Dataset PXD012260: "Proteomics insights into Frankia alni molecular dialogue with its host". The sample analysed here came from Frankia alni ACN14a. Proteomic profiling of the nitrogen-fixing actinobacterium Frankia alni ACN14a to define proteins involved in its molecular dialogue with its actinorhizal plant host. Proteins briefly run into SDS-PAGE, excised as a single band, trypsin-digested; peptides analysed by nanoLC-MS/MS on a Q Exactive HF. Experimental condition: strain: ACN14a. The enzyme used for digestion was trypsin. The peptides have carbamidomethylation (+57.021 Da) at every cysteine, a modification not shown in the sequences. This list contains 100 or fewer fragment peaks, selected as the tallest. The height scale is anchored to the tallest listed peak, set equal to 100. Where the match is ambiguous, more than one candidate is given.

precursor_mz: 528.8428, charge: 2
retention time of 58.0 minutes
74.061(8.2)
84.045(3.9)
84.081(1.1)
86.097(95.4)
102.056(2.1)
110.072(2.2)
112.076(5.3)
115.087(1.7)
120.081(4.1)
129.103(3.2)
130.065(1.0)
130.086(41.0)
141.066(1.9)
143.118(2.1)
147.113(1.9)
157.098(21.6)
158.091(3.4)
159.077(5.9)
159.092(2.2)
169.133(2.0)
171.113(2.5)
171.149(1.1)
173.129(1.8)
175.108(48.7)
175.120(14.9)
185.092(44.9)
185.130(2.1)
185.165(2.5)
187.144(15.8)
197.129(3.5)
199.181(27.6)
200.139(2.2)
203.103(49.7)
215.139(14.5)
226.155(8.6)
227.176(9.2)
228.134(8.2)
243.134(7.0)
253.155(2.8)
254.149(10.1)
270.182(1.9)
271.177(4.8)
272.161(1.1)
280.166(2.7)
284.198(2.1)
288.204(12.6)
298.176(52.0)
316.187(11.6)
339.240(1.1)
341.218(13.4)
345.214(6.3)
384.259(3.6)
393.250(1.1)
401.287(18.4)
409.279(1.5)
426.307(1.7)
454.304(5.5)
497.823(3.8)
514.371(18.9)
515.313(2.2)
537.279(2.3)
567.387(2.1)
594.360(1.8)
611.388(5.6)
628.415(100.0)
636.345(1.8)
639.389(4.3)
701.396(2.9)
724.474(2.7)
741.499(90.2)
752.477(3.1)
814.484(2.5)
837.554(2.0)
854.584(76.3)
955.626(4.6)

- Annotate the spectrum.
  175.120 y1 +R, 288.204 y2 +L, 401.287 y3 +L, 514.371 y4 +L, 628.415 y5 +N, 741.499 y6 +I, 854.584 y7 +L, 955.626 y8 +T, 203.103 b2 +TT, 316.187 b3 +L, 158.091 y1-NH3, 271.177 y2-NH3, 384.259 y3-NH3, 611.388 y5-NH3, 724.474 y6-NH3, 837.554 y7-NH3, 185.092 b2-H2O, 298.176 b3-H2O, 74.061 a1, 175.108 a2, 187.144 int. TL-CO, 197.129 int. TL-H2O, 199.181 int. LI-CO, 200.139 int. IN-CO, 215.139 int. TL, 227.176 int. LI, 228.134 int. IN, 341.218 int. LIN, 454.304 int. LINL, 86.097 immonium L/I

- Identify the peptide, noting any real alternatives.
  TTLINLLLR
Confidence: 0.99
Could also be: none